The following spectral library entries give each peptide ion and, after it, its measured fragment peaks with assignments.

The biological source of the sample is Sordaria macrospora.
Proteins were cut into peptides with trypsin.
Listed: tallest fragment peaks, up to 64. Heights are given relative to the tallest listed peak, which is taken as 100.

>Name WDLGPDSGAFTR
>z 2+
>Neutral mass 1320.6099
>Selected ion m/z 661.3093
# m/e	RelativeIntensity	label
907.427	100	y9
159.091	58	immonium W
850.410	56	y8
302.113	50	b2
638.324	48	y6
1020.511	44	y10
285.088	30
233.132	25
272.173	24
175.119	21	y1
136.076	20
129.102	20
948.523	19
1135.535	19	y11
1061.591	18
259.123	18
425.707	18	y8^2
120.081	17	immonium F
551.291	15	y5
753.352	13	y7
187.144	13
652.800	12	precursor-NH3^2
181.050	10
161.092	9
169.133	8
202.086	7
301.837	6
143.118	6	int(LG-CO)
213.086	6	int(PD)
201.123	5	int(DL-CO)
261.127	5
643.793	5
171.113	5	int(LG)
847.479	5
110.072	5
947.513	5
276.167	5	y2
226.117	5
274.118	4	a2
395.244	4
126.481	4
126.461	4
226.081	4
229.119	4	int(DL)
147.114	4
1060.577	4
215.139	4
102.054	4
374.208	4
132.080	4
1062.461	3
270.106	3	int(GPD)
157.133	3
170.060	3
454.214	3	y9^2
655.299	3
197.130	3
416.700	3	y8-H2O^2
173.129	3
141.102	3
183.150	3
130.086	2
159.077	2
417.185	2
How sure: strong, 90%

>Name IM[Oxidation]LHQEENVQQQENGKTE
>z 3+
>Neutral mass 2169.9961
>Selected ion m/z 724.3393
# m/e	RelativeIntensity	label
1011.456	100	b8
1110.525	38	b9
916.403	30	y8-NH3
898.405	24
249.108	23	y2
788.341	20	y7-NH3
897.414	17	b7
240.097	15
548.264	14	y5
677.304	14	y6
1239.587	13
1044.450	13	y9-NH3
805.364	12	y7
186.124	12	int(GK)
659.299	11	y6-H2O
768.373	11	b6
899.389	11	y15^2
933.431	11	y8
769.366	10
639.330	10	b5
180.102	10	y3-H2O^2
947.449	10	y16-NH3^2
1047.534	10
434.223	10	y4
1027.438	9
751.335	9	b6-NH3
1238.568	9	b10
556.265	9
915.414	8	y8-H2O
394.173	8
934.419	8
368.156	7
283.139	6
1062.491	6
257.125	6	int(QQ)
239.114	6
1093.506	6	b9-NH3
994.438	6	b8-NH3
377.202	6	y3
511.270	6	b4
1061.476	6	y9
880.377	5	b7-NH3
261.126	5	b2
228.134	5	int(VQ)
641.289	4
506.732	4
196.752	4
1046.533	4
533.758	4
555.763	4	b9^2
231.098	3	y2-H2O
1043.459	3	y9-H2O
497.725	3	b8-NH3^2
1026.433	3
692.858	3
1027.458	3
651.264	3
787.363	3	y7-H2O
244.097	3
667.302	3
2214.145	3
833.410	3	b7-CH4SO
533.255	2
1174.566	2
How sure: very strong, 99%

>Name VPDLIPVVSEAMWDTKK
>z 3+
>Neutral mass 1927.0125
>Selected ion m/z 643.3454
# m/e	RelativeIntensity	label
1095.512	100	y9
1390.708	90	y12
326.171	70	int(PDL)
695.855	61	y12^2
879.438	54	y7
1194.591	51	y10
439.255	44	int(PDLI)
538.324	42	b5
734.445	42	b7
213.087	41	int(PD)
677.361	37	y5
197.129	35	b2
635.375	33	b6
808.401	33	y6
169.134	30	a2
1008.479	24	y8
411.261	24
376.257	18	y3
425.241	16	b4
229.118	14	int(DL)
510.330	13	a5
296.197	12	int(PVV)
491.281	12	y4
159.092	12	immonium W
217.082	11	int(SE)
610.319	10	y16^3
536.306	9	int(PDLIP)
147.113	8	y1
312.156	8	b3
201.124	7	int(DL-CO)
1077.502	7	y9-H2O
833.516	6	b8
230.150	6	int(TK)
752.396	6	y13^2
1293.636	6	y11
548.257	6	y9^2
288.120	5	int(SEA)
926.546	5
607.376	5
275.208	5	y2
605.232	4
185.092	4	int(PD-CO)
597.801	4	y10^2
583.307	4	int(PVVSEA)
189.088	4	int(SE-CO)
402.236	4
1021.558	4
621.359	3
866.449	3	y15^2
950.508	3
990.492	3
941.112	3
714.351	3
268.656	3
261.123	3
419.159	3	int(SEAM)
136.077	3
342.203	3	int(DLI)
495.741	3	y8-H2O^2
253.226	2
How sure: very strong, 99%

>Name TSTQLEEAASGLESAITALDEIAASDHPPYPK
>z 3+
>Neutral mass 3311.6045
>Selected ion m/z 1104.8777
# m/e	RelativeIntensity	label
601.336	100	y5
1439.681	70	y13
2453.212	68	y24
1082.525	60	y10
1623.793	57	y15
1724.836	54	y16
1552.771	53	y14
2524.246	50	y25
2782.300	43	y27
1011.488	39	y9
738.390	38	y6
940.451	31	y8
1195.605	30	y11
1192.095	28
1994.961	28
1148.585	24
1836.948	21
1324.651	19	y12
418.194	18	b4
531.277	18	b5
230.104	18
1327.654	17
244.164	16	y2
1191.612	15	y23^2
1148.061	13	y22^2
400.180	12	b4-H2O
1007.554	11
1448.698	11
513.266	10	b5-H2O
1063.516	10
495.249	9
642.308	9	b6-H2O
771.345	8	b7-H2O
640.300	8
598.280	8
272.124	7	b3-H2O
1327.134	7	y26^2
860.390	7	b8
624.295	7
343.198	7	int(TQL)
503.280	7	a5
842.383	7	b8-H2O
812.404	7	y15^2
660.314	7	b6
545.252	6
514.257	6	b5-NH3
1063.026	6	y20^2
2123.981	6
382.172	6
254.114	6
1120.065	6
1383.151	5	y27-NH3^2
496.244	5
243.133	5	int(LE)
458.223	5
478.229	5
289.151	5
1907.936	5
729.368	5
430.229	5	int(STQL)
1318.622	5	y26-NH3^2
242.149	5	int(QL)
2125.016	4	y20
853.417	4	y7
How sure: very strong, 99%

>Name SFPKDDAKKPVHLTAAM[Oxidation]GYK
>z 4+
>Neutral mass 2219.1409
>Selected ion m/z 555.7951
# m/e	RelativeIntensity	label
207.113	100	a2
757.353	21	y7
1986.035	16	y18
693.357	15	y7-CH4SO
912.498	15
456.206	12	int(PKDD)
226.155	11	int(PK)
700.342	11
982.448	10
199.144	10
171.149	9
870.428	9	y8
813.428	9
235.107	9	b2
656.306	8	y6
806.443	7	y8-CH4SO
592.309	7	y6-CH4SO
1203.604	7	y11
1007.502	7	y9
162.087	6
670.424	6
1139.614	6	y11-CH4SO
881.455	6
1093.518	5
559.311	5
891.460	5
641.688	4
655.346	4
341.183	4	int(PKD)
486.305	4
699.346	4
690.307	4	b6
615.858	4
585.267	4	y5
298.212	4
527.244	4	int(PKDDA)
367.198	4	y3
1530.845	3	y14
200.143	3
558.809	3
210.025	3
657.329	3
456.751	3
1267.715	3	y12-CH4SO
943.497	3	y9-CH4SO
812.416	2
251.150	2	int(HL)
1890.000	2
666.864	2	b12-H2O^2
175.119	2
169.133	2
911.492	2
547.764	2
387.151	2
558.282	2
528.325	2
185.165	1
783.437	1
979.552	1
291.166	1
945.501	1
666.361	1	y12^2
657.013	1
661.411	1
How sure: very strong, 99%